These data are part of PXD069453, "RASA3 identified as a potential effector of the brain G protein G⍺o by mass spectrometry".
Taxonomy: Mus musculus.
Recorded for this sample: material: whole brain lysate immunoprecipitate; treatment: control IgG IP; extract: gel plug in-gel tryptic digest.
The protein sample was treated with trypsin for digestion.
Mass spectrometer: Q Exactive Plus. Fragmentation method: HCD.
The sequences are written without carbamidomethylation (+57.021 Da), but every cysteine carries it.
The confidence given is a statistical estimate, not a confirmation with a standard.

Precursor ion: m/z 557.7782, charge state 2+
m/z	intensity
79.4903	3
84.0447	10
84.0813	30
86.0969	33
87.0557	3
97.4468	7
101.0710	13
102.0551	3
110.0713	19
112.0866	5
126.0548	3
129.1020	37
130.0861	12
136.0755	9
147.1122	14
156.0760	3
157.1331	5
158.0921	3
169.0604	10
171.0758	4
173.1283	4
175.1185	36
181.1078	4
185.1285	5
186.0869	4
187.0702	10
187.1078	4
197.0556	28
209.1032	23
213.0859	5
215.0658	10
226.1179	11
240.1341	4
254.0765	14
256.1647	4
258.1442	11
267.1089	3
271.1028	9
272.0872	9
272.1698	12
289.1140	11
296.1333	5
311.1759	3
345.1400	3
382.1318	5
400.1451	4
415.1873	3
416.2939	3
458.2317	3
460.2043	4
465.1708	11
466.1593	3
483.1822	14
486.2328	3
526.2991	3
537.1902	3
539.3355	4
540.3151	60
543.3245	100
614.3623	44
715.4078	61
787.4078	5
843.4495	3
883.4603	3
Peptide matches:
1) (+42.01)-DGGQTAPASIR [0.55]
2) something else [0.45]
Precursor neutral mass: 1113.542 Da
Interpreted peaks: 84.0447 [imm Q-NH3]; 86.0969 [imm L/I]; 101.0710 [imm Q]; 112.0866 [imm R-NH3]; 158.0921 [y1-NH3]; 175.1185 [y1]; 186.0869 [int(GQ)]; 187.0702 [a2]; 197.0556 [b2-H2O]; 215.0658 [b2]; 240.1341 [int(APA)]; 254.0765 [b3-H2O]; 272.0872 [b3]; 382.1318 [b4-H2O]; 400.1451 [b4]; 483.1822 [b5-H2O]; 526.2991 [y5-NH3]; 543.3245 [y5]; 614.3623 [y6]; 715.4078 [y7]; 883.4603 [y9-NH3]